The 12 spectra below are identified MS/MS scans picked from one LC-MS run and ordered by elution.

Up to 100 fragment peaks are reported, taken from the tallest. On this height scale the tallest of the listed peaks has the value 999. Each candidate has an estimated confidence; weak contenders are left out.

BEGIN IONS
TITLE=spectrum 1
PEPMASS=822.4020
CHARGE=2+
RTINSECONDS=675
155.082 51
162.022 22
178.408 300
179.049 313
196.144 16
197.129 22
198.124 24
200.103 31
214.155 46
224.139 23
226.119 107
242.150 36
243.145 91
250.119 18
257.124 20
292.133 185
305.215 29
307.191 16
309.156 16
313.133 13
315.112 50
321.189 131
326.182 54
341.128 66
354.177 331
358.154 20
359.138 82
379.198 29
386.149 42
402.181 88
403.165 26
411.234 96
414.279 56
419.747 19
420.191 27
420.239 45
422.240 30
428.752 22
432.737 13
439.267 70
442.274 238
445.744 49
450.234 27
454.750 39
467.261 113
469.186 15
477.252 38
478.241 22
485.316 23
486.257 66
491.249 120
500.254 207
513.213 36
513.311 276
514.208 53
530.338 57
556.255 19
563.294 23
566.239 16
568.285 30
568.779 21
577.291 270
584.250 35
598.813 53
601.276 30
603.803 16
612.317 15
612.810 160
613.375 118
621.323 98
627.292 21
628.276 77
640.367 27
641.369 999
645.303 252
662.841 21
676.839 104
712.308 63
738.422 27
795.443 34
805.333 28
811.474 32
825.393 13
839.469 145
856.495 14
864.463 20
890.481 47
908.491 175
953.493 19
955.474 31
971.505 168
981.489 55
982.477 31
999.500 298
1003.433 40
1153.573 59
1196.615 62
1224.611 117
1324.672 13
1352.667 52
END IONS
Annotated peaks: 155.082 (internal PG) | 179.049 (y1) | 198.124 (internal QP-CO) | 200.103 (internal AQ) | 214.155 (internal QL-CO) | 226.119 (internal QP) | 242.150 (internal QL) | 257.124 (internal GAQ) | 292.133 (y2) | 305.215 (whole tag) | 315.112 (internal C(+57.02)PG) | 341.128 (internal PTC(+57.02)-H2O) | 354.177 (internal PGAQ) | 359.138 (internal PTC(+57.02)) | 386.149 (internal C(+57.02)PGA) | 402.181 (y3-H2O) | 403.165 (y3-NH3) | 414.279 (a1) | 420.191 (y3) | 442.274 (b1) | 467.261 (internal PGAQL) | 485.316 (a2) | 491.249 (b6-H2O^2) | 500.254 (b6^2) | 513.213 (internal PTC(+57.02)PG) | 513.311 (b2) | 568.285 (b8-H2O^2) | 568.779 (b8-NH3^2) | 577.291 (b8^2) | 584.250 (internal PTC(+57.02)PGA) | 603.803 (b9-H2O^2) | 612.810 (b9^2) | 613.375 (a3) | 628.276 (y6-NH3) | 641.369 (b3) | 645.303 (y6) | 676.839 (b10^2) | 738.422 (b4) | 805.333 (y7) | 811.474 (a5) | 839.469 (b5) | 971.505 (a6) | 981.489 (b6-H2O) | 982.477 (b6-NH3) | 999.500 (b6) | 1003.433 (y9) | 1153.573 (b8) | 1196.615 (a9) | 1224.611 (b9) | 1324.672 (a10) | 1352.667 (b10)
Candidate peptides:
1. (+304.21)-HAQPTC(+57.02)PGAQLC(+57.02) (almost certain, 99%)
PTMs: a TMTpro tag on the N-terminus, carbamidomethylation on C6 and carbamidomethylation on C12; Molecular formula: C62[13C]7H111N19[15N]2O21S2; Protein: Fatty acid synthase (FASN, P49327); Organism: Homo sapiens; Cleavage: one end was not made by the enzyme

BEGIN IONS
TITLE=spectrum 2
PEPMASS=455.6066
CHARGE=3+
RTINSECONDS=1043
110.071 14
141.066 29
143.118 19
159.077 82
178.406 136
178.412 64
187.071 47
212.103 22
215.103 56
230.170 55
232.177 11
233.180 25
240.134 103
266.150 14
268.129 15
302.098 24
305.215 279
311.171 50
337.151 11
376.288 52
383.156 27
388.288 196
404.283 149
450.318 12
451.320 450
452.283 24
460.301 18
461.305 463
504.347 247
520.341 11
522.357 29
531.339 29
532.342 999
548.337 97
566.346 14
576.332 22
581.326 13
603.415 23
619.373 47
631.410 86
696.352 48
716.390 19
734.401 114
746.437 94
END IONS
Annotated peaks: 159.077 (internal DA-CO) | 187.071 (internal DA) | 215.103 (internal VD) | 305.215 (whole tag) | 376.288 (a1) | 383.156 (internal VDAD(-18.01)) | 404.283 (b1) | 451.320 (y1) | 461.305 (b2) | 504.347 (a3) | 532.342 (b3) | 548.337 (y2) | 603.415 (a4) | 619.373 (y3) | 631.410 (b4) | 716.390 (y4-H2O) | 734.401 (y4) | 746.437 (b5)
Candidate peptides:
1. (+304.21)-VGAVDAD(-18.01)K(+304.21) (highly likely, 85%)
2. something else (less likely, 15%)
PTMs: a TMTpro tag on the N-terminus, dehydration on D7 and a TMTpro tag on K8; Molecular formula: C48[13C]14H103N11[15N]4O18; Protein: Protein disulfide-isomerase A6 (PDIA6, Q15084); Organism: Homo sapiens

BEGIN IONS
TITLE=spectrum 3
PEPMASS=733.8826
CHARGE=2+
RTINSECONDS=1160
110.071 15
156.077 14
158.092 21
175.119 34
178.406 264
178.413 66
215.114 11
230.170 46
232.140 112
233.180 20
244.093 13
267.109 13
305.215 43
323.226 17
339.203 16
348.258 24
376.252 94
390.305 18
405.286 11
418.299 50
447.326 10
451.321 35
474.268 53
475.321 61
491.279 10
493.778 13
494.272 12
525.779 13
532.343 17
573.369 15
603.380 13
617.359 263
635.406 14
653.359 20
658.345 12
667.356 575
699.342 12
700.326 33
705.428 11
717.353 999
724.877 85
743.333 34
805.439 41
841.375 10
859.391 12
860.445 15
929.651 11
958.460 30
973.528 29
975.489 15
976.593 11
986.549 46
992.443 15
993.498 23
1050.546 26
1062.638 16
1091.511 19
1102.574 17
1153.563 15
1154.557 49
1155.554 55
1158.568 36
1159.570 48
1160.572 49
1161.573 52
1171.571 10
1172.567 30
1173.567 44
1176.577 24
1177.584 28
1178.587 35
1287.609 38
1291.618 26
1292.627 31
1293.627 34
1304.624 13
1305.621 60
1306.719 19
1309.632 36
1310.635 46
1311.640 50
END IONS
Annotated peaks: 158.092 (y1-NH3) | 175.119 (y1) | 215.114 (y2-NH3) | 232.140 (y2) | 305.215 (whole tag) | 348.258 (a1) | 376.252 (b1) | 447.326 (a2) | 474.268 (y4) | 475.321 (b2) | 532.343 (b3) | 699.342 (y6-H2O) | 700.326 (y6-NH3) | 717.353 (y6) | 724.877 (precursor-H2O^2) | 975.489 (b6-H2O) | 992.443 (y8) | 993.498 (b6) | 1091.511 (y9)
Candidate peptides:
1. (+304.21)-AVGW(+31.99)NELEGR (highly likely, 90%)
PTMs: a TMTpro tag on the N-terminus and dioxidation on W4; Molecular formula: C57[13C]7H100N16[15N]2O21; Protein: Pterin-4-alpha-carbinolamine dehydratase (PCBD1, P61457); Organism: Homo sapiens

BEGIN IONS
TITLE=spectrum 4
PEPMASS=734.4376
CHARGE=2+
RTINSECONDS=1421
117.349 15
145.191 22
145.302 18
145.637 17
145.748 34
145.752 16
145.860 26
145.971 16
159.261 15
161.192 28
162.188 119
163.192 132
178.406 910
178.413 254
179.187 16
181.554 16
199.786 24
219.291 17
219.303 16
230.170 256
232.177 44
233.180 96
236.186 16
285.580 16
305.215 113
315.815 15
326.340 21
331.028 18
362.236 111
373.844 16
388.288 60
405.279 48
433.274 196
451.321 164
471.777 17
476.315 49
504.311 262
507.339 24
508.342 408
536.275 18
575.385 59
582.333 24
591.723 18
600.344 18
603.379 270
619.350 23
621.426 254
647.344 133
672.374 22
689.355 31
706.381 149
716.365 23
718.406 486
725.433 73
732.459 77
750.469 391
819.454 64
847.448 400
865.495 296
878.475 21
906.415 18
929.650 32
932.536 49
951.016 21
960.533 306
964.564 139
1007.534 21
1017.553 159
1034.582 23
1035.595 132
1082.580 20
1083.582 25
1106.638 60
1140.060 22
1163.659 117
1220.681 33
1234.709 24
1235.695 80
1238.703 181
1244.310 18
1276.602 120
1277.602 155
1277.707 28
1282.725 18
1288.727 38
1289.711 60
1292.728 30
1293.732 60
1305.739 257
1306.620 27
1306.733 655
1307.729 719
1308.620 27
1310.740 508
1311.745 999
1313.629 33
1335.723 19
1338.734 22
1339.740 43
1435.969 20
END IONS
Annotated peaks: 305.215 (whole tag) | 362.236 (b1) | 405.279 (a2) | 433.274 (b2) | 451.321 (y1) | 476.315 (a3) | 504.311 (b3) | 508.342 (y2) | 575.385 (a4) | 603.379 (b4) | 621.426 (y3) | 718.406 (b5) | 725.433 (precursor-H2O^2) | 732.459 (y4-H2O) | 750.469 (y4) | 819.454 (a6) | 847.448 (b6) | 865.495 (y5) | 932.536 (a7) | 960.533 (b7) | 964.564 (y6) | 1017.553 (b8) | 1035.595 (y7) | 1106.638 (y8)
Candidate peptides:
1. (+304.21)-GAAVDELGK(+304.21) (almost certain, 99%)
PTMs: a TMTpro tag on the N-terminus and a TMTpro tag on K9; Molecular formula: C52[13C]14H112N12[15N]4O20; Protein: Phosphatidylethanolamine-binding protein 1 (PEBP1, P30086); Organism: Homo sapiens; Cleavage: one end was not made by the enzyme

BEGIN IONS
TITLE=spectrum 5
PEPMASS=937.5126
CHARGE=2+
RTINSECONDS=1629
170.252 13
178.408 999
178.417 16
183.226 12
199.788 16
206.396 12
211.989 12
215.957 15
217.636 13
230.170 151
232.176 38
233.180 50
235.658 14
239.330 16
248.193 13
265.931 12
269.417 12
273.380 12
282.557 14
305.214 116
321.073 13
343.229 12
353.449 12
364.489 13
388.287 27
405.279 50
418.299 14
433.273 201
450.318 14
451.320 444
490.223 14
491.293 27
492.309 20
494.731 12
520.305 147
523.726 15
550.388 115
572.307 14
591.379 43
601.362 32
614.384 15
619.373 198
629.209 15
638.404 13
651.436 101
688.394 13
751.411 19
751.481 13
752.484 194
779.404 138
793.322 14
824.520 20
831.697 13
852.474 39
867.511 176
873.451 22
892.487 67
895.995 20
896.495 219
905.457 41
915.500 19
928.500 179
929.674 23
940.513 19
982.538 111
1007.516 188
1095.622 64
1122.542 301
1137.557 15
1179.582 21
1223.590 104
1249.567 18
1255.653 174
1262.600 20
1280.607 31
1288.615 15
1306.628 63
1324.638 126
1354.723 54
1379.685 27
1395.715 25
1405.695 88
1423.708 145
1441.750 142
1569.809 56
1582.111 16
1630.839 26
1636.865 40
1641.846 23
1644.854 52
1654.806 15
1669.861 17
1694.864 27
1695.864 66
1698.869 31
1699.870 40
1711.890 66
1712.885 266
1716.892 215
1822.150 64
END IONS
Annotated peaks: 305.214 (whole tag) | 405.279 (a1) | 433.273 (b1) | 451.320 (y1) | 492.309 (a2) | 520.305 (b2) | 550.388 (y2) | 591.379 (a3) | 601.362 (b3-H2O) | 619.373 (b3) | 651.436 (y3) | 751.411 (a4) | 752.484 (y4) | 779.404 (b4) | 867.511 (y5) | 892.487 (b5) | 928.500 (precursor-H2O^2) | 982.538 (y6) | 1007.516 (b6) | 1095.622 (y7) | 1122.542 (b7) | 1223.590 (b8) | 1255.653 (y8) | 1306.628 (b9-H2O) | 1324.638 (b9) | 1354.723 (y9) | 1395.715 (a10) | 1405.695 (b10-H2O) | 1423.708 (b10) | 1441.750 (y10)
Candidate peptides:
1. (+304.21)-QSVC(+57.02)LDDTTVK(+304.21) (almost certain, 99%)
PTMs: a TMTpro tag on the N-terminus, carbamidomethylation on C4 and a TMTpro tag on K11; Molecular formula: C67[13C]14H138N16[15N]4O27S; Protein: Ras-related protein Rab-5B (RAB5B, P61020); Organism: Homo sapiens; Cleavage: one end was not made by the enzyme

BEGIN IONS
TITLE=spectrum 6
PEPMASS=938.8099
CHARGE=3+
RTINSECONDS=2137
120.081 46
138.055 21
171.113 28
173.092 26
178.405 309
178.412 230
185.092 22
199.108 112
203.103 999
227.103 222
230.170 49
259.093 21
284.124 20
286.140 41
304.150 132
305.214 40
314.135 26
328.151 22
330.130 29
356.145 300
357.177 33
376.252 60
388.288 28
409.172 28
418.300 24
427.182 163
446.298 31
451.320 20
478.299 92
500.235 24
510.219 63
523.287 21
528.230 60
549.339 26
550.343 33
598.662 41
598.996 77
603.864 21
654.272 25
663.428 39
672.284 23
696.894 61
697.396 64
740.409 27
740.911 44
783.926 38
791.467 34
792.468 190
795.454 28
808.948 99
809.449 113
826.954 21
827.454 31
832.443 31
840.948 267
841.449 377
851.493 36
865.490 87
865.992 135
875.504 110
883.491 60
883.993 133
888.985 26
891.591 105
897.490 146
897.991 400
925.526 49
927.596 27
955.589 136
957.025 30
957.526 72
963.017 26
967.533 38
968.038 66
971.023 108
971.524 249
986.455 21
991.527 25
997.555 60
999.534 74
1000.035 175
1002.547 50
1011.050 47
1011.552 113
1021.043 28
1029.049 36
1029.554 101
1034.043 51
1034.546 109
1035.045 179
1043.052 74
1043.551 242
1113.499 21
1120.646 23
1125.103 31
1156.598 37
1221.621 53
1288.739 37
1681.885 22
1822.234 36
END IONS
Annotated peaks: 120.081 (F immonium) | 185.092 (y2-H2O) | 203.103 (y2) | 286.140 (y3-H2O) | 304.150 (y3) | 305.214 (whole tag) | 314.135 (internal SPE) | 330.130 (internal EEA) | 356.145 (internal PEE) | 357.177 (y4-H2O) | 376.252 (b1) | 427.182 (internal PEEA) | 478.299 (b3^2) | 523.287 (b2) | 528.230 (internal PEEAT) | 603.864 (b6^2) | 696.894 (b8^2) | 697.396 (b8^2 13C) | 740.409 (b9^2) | 740.911 (b9^2 13C) | 783.926 (b10^2) | 840.948 (b11^2) | 841.449 (b11^2 13C) | 891.591 (b3-CH4SO) | 897.490 (b12^2) | 927.596 (a3) | 955.589 (b3) | 971.023 (b13^2) | 971.524 (b13^2 13C) | 999.534 (b14^2) | 1000.035 (b14^2 13C) | 1034.043 (b15-H2O^2) | 1034.546 (b15-NH3^2) | 1035.045 (b15-NH3^2 13C) | 1043.052 (b15^2)
Candidate peptides:
1. (+304.21)-AM(+15.99)K(+304.21)PPGGESSNLFGSPEEATPS (almost certain, 99%)
PTMs: a TMTpro tag on the N-terminus, oxidation on M2 and a TMTpro tag on K3; Molecular formula: C109[13C]14H194N26[15N]4O42S; Protein: Jupiter microtubule associated homolog 2 (JPT2, Q9H910); Organism: Homo sapiens; Cleavage: one end was not made by the enzyme

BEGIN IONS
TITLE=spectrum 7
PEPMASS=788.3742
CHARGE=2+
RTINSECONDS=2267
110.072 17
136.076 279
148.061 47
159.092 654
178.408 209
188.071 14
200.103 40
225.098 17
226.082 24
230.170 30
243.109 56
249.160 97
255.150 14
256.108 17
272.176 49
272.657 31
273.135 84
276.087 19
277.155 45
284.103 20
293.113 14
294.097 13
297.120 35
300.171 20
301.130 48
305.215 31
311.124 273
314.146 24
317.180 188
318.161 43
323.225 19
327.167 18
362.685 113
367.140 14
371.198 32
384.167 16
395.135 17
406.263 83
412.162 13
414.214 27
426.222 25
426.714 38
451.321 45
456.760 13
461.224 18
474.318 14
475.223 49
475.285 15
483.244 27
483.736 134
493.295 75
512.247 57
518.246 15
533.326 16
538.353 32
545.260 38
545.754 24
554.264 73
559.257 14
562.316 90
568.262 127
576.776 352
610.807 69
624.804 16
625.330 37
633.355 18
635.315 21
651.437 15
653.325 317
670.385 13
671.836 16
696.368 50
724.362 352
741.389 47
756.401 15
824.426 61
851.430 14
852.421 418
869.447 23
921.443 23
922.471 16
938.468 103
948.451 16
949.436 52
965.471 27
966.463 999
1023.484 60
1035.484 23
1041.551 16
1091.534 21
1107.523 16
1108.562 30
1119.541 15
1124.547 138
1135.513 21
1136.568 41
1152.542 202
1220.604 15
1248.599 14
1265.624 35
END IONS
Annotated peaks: 136.076 (Y immonium) | 148.061 (y1) | 159.092 (W immonium) | 200.103 (internal AQ) | 243.109 (internal QN) | 249.160 (internal IY-CO) | 272.176 (internal WI-CO) | 273.135 (internal NW-CO) | 277.155 (internal IY) | 293.113 (y2-H2O) | 300.171 (internal WI) | 301.130 (internal NW) | 305.215 (whole tag) | 311.124 (y2) | 314.146 (internal AQN) | 406.263 (b1) | 414.214 (internal NWI) | 475.285 (b2-H2O) | 493.295 (b2) | 625.330 (a3) | 635.315 (b3-H2O) | 653.325 (b3) | 696.368 (a4) | 724.362 (b4) | 824.426 (a5) | 852.421 (b5) | 938.468 (a6) | 948.451 (b6-H2O) | 949.436 (b6-NH3) | 966.463 (b6) | 1124.547 (a7) | 1135.513 (b7-NH3) | 1152.542 (b7) | 1248.599 (b8-NH3) | 1265.624 (b8)
Candidate peptides:
1. (+304.21)-TSC(+57.02)AQNWIYE (almost certain, 99%)
PTMs: a TMTpro tag on the N-terminus and carbamidomethylation on C3; Molecular formula: C63[13C]7H103N15[15N]2O22S; Protein: Nucleoside diphosphate kinase A (NME1, P15531); Organism: Homo sapiens; Cleavage: one end was not made by the enzyme

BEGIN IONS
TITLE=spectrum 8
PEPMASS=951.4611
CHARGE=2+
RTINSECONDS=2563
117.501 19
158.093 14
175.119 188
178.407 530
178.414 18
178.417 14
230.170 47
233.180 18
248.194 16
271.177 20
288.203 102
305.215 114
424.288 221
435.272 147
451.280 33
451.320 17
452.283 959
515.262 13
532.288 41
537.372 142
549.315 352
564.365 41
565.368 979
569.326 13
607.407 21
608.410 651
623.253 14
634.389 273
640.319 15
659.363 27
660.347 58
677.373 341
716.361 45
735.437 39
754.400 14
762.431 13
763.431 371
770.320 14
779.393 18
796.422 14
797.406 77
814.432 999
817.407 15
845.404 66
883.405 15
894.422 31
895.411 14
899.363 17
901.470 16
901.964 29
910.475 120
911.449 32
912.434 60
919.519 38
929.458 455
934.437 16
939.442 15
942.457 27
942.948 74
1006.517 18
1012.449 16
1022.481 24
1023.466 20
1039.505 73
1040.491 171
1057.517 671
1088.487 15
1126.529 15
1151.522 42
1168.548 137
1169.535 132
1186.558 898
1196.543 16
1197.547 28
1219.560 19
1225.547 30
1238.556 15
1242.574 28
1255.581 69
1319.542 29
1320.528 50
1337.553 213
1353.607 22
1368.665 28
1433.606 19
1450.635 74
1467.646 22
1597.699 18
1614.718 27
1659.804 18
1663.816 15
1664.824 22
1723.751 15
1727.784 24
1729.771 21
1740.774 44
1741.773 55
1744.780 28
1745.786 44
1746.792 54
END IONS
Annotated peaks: 158.093 (y1-NH3) | 175.119 (y1) | 271.177 (y2-NH3) | 288.203 (y2) | 305.215 (whole tag) | 424.288 (a1) | 435.272 (y3) | 452.283 (b1) | 532.288 (y4-NH3) | 537.372 (a2) | 549.315 (y4) | 565.368 (b2) | 660.347 (y5-NH3) | 677.373 (y5) | 716.361 (b3) | 797.406 (y6-NH3) | 814.432 (y6) | 817.407 (a4) | 845.404 (b4) | 911.449 (y7-H2O) | 912.434 (y7-NH3) | 929.458 (y7) | 942.457 (precursor-H2O^2) | 942.948 (precursor-NH3^2) | 1039.505 (y8-H2O) | 1040.491 (y8-NH3) | 1057.517 (y8) | 1088.487 (b6) | 1168.548 (y9-H2O) | 1169.535 (y9-NH3) | 1186.558 (y9) | 1197.547 (a7) | 1225.547 (b7) | 1319.542 (y10-H2O) | 1320.528 (y10-NH3) | 1337.553 (y10) | 1353.607 (b8) | 1433.606 (y11-NH3) | 1450.635 (y11) | 1467.646 (b9) | 1597.699 (b10-NH3) | 1614.718 (b10)
Candidate peptides:
1. (+304.21)-FIC(+47.98)EQDHQNFLR (highly likely, 90%)
PTMs: a TMTpro tag on the N-terminus and trioxidation on C3; Molecular formula: C76[13C]7H125N21[15N]2O26S; Protein: Heat shock protein 105 kDa (HSPH1, Q92598); Organism: Homo sapiens

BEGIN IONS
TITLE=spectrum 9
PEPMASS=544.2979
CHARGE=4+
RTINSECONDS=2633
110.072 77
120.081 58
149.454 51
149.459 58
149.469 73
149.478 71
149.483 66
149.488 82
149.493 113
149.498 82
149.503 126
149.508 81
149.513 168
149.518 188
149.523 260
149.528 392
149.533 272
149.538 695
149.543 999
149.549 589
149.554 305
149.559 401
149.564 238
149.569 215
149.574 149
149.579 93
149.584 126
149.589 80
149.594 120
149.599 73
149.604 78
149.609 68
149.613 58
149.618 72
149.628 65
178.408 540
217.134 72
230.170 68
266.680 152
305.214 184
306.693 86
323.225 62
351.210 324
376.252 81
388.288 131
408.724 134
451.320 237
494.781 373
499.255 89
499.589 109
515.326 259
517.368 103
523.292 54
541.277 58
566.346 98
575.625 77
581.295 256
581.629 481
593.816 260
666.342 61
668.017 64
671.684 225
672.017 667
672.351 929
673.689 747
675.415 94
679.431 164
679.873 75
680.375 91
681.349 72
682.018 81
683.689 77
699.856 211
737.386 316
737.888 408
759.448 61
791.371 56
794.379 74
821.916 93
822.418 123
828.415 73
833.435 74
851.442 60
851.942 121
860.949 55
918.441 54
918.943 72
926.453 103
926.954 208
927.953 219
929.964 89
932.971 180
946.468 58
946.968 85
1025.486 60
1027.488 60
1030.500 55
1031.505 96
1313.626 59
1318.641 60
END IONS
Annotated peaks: 120.081 (F immonium) | 266.680 (b2^2) | 305.214 (whole tag) | 306.693 (b3-NH3^2) | 351.210 (y3^2) | 376.252 (b1) | 408.724 (y4^2) | 451.320 (y1) | 494.781 (b6^2) | 515.326 (b2-NH3) | 523.292 (b7^2) | 593.816 (y8^2) | 679.873 (b10^2) | 680.375 (b10^2 13C) | 699.856 (y10^2) | 737.386 (b11^2) | 737.888 (b11^2 13C) | 759.448 (b4-NH3) | 821.916 (y12^2) | 822.418 (y12^2 13C)
Candidate peptides:
1. (+304.21)-ARPFPDGLAEDIDK(+304.21) with a sodium ion in place of a proton (+21.982 Da); the site is not settled (highly likely, 90%)
Protein: Elongation factor 2 (EEF2, P13639); Organism: Homo sapiens

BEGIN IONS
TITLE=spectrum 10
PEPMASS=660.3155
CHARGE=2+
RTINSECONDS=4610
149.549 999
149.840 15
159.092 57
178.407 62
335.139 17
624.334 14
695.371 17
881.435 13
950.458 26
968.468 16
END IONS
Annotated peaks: 159.092 (W immonium) | 624.334 (b3) | 695.371 (b4) | 881.435 (b6) | 950.458 (b7-H2O) | 968.468 (b7)
Candidate peptides:
1. (+304.21)-FDGAEGSWF (highly likely, 90%)
PTMs: a TMTpro tag on the N-terminus; Molecular formula: C56[13C]7H83N11[15N]2O18; Protein: Rho guanine nucleotide exchange factor 1 (ARHGEF1, Q92888); Organism: Homo sapiens; Cleavage: one end was not made by the enzyme

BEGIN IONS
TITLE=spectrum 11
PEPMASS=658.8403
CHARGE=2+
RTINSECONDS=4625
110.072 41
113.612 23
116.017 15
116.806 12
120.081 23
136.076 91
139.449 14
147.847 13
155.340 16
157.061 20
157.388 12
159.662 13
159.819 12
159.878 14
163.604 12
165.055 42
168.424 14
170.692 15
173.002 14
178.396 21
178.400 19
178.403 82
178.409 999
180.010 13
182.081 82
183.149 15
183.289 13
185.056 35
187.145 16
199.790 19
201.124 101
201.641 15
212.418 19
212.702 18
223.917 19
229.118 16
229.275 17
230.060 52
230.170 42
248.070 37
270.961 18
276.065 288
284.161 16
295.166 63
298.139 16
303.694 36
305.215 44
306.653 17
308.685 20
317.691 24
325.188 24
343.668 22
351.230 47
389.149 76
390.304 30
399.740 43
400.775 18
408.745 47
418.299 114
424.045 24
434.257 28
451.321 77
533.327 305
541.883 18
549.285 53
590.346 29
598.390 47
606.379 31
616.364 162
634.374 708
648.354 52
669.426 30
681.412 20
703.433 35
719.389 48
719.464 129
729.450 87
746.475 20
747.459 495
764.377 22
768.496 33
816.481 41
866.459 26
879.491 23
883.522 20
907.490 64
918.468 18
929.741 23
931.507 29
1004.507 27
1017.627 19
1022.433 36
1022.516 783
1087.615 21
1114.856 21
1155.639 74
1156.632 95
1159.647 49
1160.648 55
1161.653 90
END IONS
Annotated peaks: 136.076 (Y immonium) | 182.081 (y1) | 201.124 (internal DL-CO) | 229.118 (internal DL) | 248.070 (internal C(+57.02)D-CO) | 276.065 (internal C(+57.02)D) | 295.166 (y2) | 305.215 (whole tag) | 389.149 (internal LC(+57.02)D) | 390.304 (a1) | 418.299 (b1) | 533.327 (b2) | 606.379 (a3) | 616.364 (b3-H2O) | 634.374 (b3) | 719.464 (a4) | 729.450 (b4-H2O) | 747.459 (b4) | 879.491 (a5) | 907.490 (b5) | 1004.507 (b6-H2O) | 1022.516 (b6)
Candidate peptides:
1. (+304.21)-LDTLC(+57.02)DLY (almost certain, 99%)
PTMs: a TMTpro tag on the N-terminus and carbamidomethylation on C5; Molecular formula: C52[13C]7H94N10[15N]2O19S; Cleavage: one end was not made by the enzyme

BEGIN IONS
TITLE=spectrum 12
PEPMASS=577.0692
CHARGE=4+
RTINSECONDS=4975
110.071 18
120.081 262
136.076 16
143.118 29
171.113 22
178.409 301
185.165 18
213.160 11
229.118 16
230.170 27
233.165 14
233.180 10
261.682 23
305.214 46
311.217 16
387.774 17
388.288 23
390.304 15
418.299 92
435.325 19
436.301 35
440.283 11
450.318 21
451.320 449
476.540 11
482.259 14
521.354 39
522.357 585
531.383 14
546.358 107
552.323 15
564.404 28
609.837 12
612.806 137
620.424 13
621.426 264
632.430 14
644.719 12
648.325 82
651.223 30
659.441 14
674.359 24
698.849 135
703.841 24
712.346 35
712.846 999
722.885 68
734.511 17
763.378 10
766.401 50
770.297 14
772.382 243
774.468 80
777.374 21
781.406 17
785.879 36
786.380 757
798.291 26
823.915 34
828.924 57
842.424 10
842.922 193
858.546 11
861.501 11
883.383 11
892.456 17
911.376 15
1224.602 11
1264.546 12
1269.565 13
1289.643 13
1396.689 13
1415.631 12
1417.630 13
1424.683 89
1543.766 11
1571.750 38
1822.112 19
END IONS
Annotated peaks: 120.081 (F immonium) | 261.682 (y2^2) | 305.214 (whole tag) | 311.217 (y3^2) | 390.304 (a1) | 418.299 (b1) | 451.320 (y1) | 522.357 (y2) | 546.358 (b2) | 621.426 (y3) | 659.441 (b3) | 674.359 (y9^2) | 722.885 (y10^2) | 734.511 (y4) | 766.401 (y11^2) | 774.468 (b4) | 823.915 (y12^2) | 861.501 (b5) | 1224.602 (b8) | 1396.689 (a10) | 1424.683 (b10) | 1543.766 (a11) | 1571.750 (b11)
Candidate peptides:
1. (+304.21)-LQLDSPEDAEFIVAK(+304.21), carrying a sodium ion in place of a proton (+21.982 Da) at an undetermined site (highly likely, 90%)
Protein: 26S proteasome non-ATPase regulatory subunit 3 (PSMD3, O43242); Organism: Homo sapiens

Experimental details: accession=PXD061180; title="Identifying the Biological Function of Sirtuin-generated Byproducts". The sample was sourced from Homo sapiens. The study asks whether O-acetyl-ADP-ribose, a byproduct of sirtuin deacetylation, and related metabolites bind proteins. HCT116 cell lysates were treated with water or each metabolite, heated over a temperature gradient, and the soluble proteome was quantified in one TMTpro multiplex using a proteome integral solubility (PISA) assay. The runs are basic reversed-phase fractions of that single multiplex. Sample details: strain: HCT116; material: cell lysate; extract: soluble fraction after 48-58 °C heat gradient; multiplexed treatments: water control, O-acetyl-ADP-ribose, ADP-ribose, nicotinamide, NAD, AMP (1 mM each). Protein cleavage by trypsin. Recorded with HCD fragmentation (instrument: Orbitrap Fusion Lumos).